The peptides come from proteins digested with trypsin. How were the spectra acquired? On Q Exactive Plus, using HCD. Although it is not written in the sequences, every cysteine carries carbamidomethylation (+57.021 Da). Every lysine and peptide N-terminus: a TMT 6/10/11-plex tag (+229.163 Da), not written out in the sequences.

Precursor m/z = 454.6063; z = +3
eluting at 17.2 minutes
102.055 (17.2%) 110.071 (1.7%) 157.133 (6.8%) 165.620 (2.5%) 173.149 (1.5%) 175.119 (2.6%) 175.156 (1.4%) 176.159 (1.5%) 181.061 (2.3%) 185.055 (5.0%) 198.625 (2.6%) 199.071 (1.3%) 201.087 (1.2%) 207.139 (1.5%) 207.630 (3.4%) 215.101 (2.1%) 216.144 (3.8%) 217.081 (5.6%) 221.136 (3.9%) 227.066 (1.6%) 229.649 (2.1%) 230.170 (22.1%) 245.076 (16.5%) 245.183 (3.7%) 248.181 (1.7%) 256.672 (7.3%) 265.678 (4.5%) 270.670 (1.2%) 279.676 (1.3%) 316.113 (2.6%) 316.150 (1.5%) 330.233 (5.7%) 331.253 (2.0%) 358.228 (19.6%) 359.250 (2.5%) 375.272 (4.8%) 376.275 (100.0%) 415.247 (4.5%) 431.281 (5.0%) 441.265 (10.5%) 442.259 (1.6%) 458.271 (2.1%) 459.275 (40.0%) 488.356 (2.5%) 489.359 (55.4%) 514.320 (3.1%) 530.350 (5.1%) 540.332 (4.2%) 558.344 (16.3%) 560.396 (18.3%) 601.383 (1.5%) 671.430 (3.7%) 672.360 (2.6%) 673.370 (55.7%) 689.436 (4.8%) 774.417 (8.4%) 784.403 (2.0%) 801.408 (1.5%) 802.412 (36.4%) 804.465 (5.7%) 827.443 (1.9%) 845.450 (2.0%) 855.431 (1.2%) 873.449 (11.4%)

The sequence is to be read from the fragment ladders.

Precursor: m/z 454.6063; charge: 3+; neutral mass: 1360.797 Da.

y series | from C-terminus | start H2O + H+ (19.018):
y1 376.275: +357.257 = K(+229.16)
y2 489.359: +113.084 = L/I
y3 560.396: +71.037 = A
y4 689.436: +129.040 = E
y5 804.465: +115.029 = D
Gap between the last y ion and the whole peptide (MH+): 557.34 = residues left unassigned

Stepping through the b ions from the N-terminus, beginning from a proton (1.007):
b1 358.228: +357.221 = Q with the terminal +229.16
b2 459.275: +101.047 = T
b3 558.344: +99.069 = V
b4 673.370: +115.026 = D
b5 802.412: +129.042 = E
b6 873.449: +71.037 = A
Remaining mass between the last b ion and MH+ - H2O: 470.34 = a gap that fits K(+229.16) + L/I (order open)

Result: QTVDEALK, 1360.797 Da (calculated). The masses do not tell L from I, so that choice is not read from the ladders.

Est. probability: 99%
Assigned peaks: y1 at 376.275, y2 at 489.359, y2²⁺ at 245.183, y3 at 560.396, y4 at 689.436, y5 at 804.465, b1 at 358.228, b2 at 459.275, b3 at 558.344, b4 at 673.370, b5 at 802.412, b6 at 873.449, y1-NH3 at 359.250, y4-H2O at 671.430, b2-H2O at 441.265, b3-H2O at 540.332, b5-H2O at 784.403, b6-H2O at 855.431, a1 at 330.233, a2 at 431.281, a3 at 530.350, a5 at 774.417, a6 at 845.450, internal EA at 201.087, internal VD at 215.101, internal DE-CO at 217.081, internal DE-H2O at 227.066, internal DE at 245.076, internal DEA at 316.113, internal TVD at 316.150, immonium E at 102.055, cleaved tag at 230.170